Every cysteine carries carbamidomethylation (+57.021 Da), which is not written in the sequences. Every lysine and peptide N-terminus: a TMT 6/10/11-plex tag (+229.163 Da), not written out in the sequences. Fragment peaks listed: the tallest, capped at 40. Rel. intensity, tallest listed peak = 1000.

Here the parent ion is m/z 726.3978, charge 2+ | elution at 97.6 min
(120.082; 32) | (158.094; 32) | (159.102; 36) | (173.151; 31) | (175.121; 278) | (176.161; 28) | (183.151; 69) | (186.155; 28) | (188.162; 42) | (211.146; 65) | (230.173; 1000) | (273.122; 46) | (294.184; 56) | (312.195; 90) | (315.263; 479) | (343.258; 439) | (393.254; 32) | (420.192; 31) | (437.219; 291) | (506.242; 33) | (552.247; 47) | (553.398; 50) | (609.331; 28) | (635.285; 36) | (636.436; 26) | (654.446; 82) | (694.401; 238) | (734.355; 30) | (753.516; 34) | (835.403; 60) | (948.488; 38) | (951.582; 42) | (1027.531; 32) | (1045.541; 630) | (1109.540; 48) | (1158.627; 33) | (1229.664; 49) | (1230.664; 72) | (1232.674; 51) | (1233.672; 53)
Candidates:
- IPLTVM(ox)DFDR | almost certain
Formula: C62[13C]4H107N14[15N]O19S | Calculated mass: 1450.7693 Da | Precursor mass error: +8.1 ppm | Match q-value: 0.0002
Peaks accounted for: {"175.121": "y1", "437.219": "y3", "552.247": "y4", "1109.540": "y9", "343.258": "b1", "553.398": "b3", "654.446": "b4", "753.516": "b5", "158.094": "y1-NH3", "273.122": "y2-NH3", "420.192": "y3-NH3", "635.285": "y5-CH4SO", "734.355": "y6-CH4SO", "835.403": "y7-CH4SO", "948.488": "y8-CH4SO", "1045.541": "y9-CH4SO", "636.436": "b4-H2O", "951.582": "b7-CH4SO", "315.263": "a1", "694.401": "prec-CH4SO^2", "294.184": "internal PLT-H2O", "312.195": "internal PLT", "120.082": "Imm-F", "230.173": "whole tag"}

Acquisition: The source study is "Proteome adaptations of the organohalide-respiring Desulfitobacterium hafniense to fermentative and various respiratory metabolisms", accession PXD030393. The sample comes from Desulfitobacterium hafniense DCB-2. Experimental condition: strain: DCB-2; material: cells; extract: OFF-Gel peptide fraction; fraction: 01. enzyme=trypsin. Acquisition details: instrument Orbitrap Fusion Lumos, fragmentation HCD.